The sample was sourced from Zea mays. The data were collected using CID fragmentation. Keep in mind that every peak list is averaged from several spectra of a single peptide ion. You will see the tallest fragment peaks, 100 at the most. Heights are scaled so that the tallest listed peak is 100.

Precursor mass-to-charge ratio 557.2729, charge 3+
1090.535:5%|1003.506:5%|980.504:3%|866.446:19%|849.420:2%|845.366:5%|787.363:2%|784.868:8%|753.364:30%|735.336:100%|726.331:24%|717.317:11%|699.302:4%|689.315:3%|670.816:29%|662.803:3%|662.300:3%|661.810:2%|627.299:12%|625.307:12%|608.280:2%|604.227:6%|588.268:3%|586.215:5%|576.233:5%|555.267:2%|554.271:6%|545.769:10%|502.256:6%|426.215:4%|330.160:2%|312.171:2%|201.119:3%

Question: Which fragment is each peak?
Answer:
m/z 312.17: y2
m/z 426.22: y3
m/z 554.27: y4
m/z 625.31: y5
m/z 753.36: y6
m/z 866.45: y7
m/z 1003.51: y8
m/z 502.26: y8^2
m/z 1090.54: y9
m/z 545.77: y9^2
m/z 627.30: y10^2
m/z 670.82: y11^2
m/z 735.34: y12^2
m/z 784.87: y13^2
m/z 201.12: b2
m/z 330.16: b3
m/z 608.28: y5-NH3
m/z 849.42: y7-NH3
m/z 661.81: y11-H2O^2
m/z 662.30: y11-NH3^2
m/z 726.33: y12-H2O^2
m/z 555.27: y4 iso1
m/z 662.80: y11-NH3^2 iso1

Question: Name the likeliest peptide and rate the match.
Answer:
1. TVESYSHLQAQNHR, 99%

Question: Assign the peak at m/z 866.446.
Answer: The peak at m/z 866.446 comes from y7, that is, the last 7 residues (LQAQNHR), charge 1+.